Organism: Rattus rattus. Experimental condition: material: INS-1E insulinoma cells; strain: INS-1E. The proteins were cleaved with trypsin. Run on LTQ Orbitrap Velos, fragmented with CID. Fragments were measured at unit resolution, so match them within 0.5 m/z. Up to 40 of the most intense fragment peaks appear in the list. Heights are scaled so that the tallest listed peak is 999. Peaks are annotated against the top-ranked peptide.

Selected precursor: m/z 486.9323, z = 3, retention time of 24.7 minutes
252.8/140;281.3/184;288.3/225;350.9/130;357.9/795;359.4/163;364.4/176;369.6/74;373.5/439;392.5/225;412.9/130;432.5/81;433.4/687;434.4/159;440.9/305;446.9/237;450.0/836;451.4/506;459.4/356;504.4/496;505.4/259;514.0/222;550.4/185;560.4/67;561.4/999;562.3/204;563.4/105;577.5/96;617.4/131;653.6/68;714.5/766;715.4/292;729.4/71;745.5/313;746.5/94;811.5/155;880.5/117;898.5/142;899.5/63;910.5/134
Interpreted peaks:
y2: 288.3
y5: 617.4
y6: 714.5
y6(2+): 357.9
y8: 898.5
y8(2+): 450.0
y10(2+): 514.0
b1: 433.4
b2: 504.4
b3: 561.4
b3(2+): 281.3
b5: 745.5
b5(2+): 373.5
y7-H2O(2+): 392.5
y8-H2O: 880.5
b5-H2O(2+): 364.4
b6-H2O(2+): 412.9
b9-H2O(2+): 577.5
b1 13C: 434.4
b3 13C: 562.3
y6 13C: 715.4
b5 13C: 746.5
y8 13C: 899.5
Proposed peptide: [iTRAQ8plex]-QAGPSPEAELR
Conf.: near certain
Mods: an iTRAQ 8-plex tag on the N-terminus; Theoretical neutral mass: 1457.7781 Da; Mass error: -2.1 ppm; Bond coverage: 6 of 10; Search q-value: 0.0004